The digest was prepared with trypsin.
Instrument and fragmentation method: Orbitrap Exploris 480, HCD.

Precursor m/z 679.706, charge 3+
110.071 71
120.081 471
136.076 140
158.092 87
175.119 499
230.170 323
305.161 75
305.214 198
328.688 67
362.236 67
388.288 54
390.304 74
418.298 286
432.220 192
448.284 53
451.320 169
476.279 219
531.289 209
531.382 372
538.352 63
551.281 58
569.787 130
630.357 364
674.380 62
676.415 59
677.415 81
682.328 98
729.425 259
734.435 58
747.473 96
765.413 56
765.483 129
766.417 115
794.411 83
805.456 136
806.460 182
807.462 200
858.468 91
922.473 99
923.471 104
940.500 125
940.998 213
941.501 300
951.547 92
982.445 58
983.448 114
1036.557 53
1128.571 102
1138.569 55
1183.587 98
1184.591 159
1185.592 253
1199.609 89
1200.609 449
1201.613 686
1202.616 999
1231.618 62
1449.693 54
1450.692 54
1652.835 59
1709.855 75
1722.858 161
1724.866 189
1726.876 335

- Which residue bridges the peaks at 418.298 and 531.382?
  Gap: 113.084 | Match: leucine or isoleucine (L/I) | Residue mass: 113.084

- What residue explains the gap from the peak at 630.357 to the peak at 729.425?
  Observed 99.068, residue mass 99.068, matched to valine (V).

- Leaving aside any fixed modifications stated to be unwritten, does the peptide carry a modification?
  The answer is yes: a TMTpro tag on the N-terminus.

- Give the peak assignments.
  175.119  y1 +R
432.220  y4 +GAE
531.289  y5 +V
630.357  y6 +V
729.425  y7 +V
858.468  y8 +E
418.298  b1 +[+304.2071]-L
531.382  b2 +L
765.483  b4 +FS
951.547  b6 +AD
158.092  y1-NH3
747.473  b4-H2O
390.304  a1
120.081  F immonium
305.214  whole tag

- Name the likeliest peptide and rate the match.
  [+304.2071]-LLFSADNNEVVVGAER (prob. 0.99)

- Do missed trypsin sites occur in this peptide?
  Count: 0.

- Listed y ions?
  y1, y4, y5, y6, y7 and y8.